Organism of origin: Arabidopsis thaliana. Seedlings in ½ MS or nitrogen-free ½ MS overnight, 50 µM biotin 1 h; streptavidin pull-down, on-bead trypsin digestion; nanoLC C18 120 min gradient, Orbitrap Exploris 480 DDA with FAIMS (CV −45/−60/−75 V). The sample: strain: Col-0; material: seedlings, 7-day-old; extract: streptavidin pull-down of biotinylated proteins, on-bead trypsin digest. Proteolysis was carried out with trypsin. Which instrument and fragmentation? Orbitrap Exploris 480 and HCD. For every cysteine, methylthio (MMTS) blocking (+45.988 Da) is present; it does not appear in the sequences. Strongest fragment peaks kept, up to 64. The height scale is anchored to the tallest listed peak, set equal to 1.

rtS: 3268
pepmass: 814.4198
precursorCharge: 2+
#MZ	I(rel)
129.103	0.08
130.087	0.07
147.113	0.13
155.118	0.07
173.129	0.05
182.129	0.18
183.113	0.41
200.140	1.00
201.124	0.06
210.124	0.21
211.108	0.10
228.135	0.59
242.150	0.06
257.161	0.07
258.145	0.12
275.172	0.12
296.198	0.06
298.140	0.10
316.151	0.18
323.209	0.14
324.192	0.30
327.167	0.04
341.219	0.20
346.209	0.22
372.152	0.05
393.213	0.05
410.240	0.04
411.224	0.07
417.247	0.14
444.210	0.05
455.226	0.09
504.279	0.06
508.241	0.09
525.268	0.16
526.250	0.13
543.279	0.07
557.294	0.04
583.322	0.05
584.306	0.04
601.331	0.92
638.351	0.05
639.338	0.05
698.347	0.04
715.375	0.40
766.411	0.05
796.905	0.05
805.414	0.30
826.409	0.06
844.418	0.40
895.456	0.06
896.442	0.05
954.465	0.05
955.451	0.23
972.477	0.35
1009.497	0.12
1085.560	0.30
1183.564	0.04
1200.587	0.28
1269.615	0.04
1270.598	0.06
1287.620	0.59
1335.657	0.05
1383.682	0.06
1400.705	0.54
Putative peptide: QVLSDLQENPSAAQK [0.99]
PTMs: none | Molecular formula: C68H114N20O26 | Theoretical neutral mass: 1626.8213 Da | Precursor mass error: +2.3 ppm | Share of listed intensity explained: 95% | Cleavages seen: 13 of 14 | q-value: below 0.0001 | Stretches of unproven order: Q1-V2
Peak annotations: 147.113 (y1) | 275.172 (y2) | 346.209 (y3) | 417.247 (y4) | 504.279 (y5) | 601.331 (y6) | 715.375 (y7) | 844.418 (y8) | 972.477 (y9) | 1085.560 (y10) | 1200.587 (y11) | 1287.620 (y12) | 1400.705 (y13) | 228.135 (b2) | 341.219 (b3) | 543.279 (b5) | 129.103 (y1-H2O) | 130.087 (y1-NH3) | 257.161 (y2-H2O) | 258.145 (y2-NH3) | 583.322 (y6-H2O) | 584.306 (y6-NH3) | 698.347 (y7-NH3) | 826.409 (y8-H2O) | 954.465 (y9-H2O) | 955.451 (y9-NH3) | 1183.564 (y11-NH3) | 1269.615 (y12-H2O) | 1270.598 (y12-NH3) | 1383.682 (y13-NH3) | 210.124 (b2-H2O) | 211.108 (b2-NH3) | 323.209 (b3-H2O) | 324.192 (b3-NH3) | 410.240 (b4-H2O) | 411.224 (b4-NH3) | 525.268 (b5-H2O) | 526.250 (b5-NH3) | 638.351 (b6-H2O) | 639.338 (b6-NH3) | 766.411 (b7-H2O) | 895.456 (b8-H2O) | 896.442 (b8-NH3) | 1009.497 (b9-H2O) | 1335.657 (b13-H2O) | 200.140 (a2) | 805.414 (precursor-H2O++) | 173.129 (int. LS-CO) | 183.113 (int. LS-H2O) | 201.124 (int. LS) | 242.150 (int. LQ) | 298.140 (int. LSD-H2O) | 316.151 (int. LSD) | 327.167 (int. PSAA) | 372.152 (int. QEN) | 444.210 (int. SDLQ) | 455.226 (int. PSAAQ)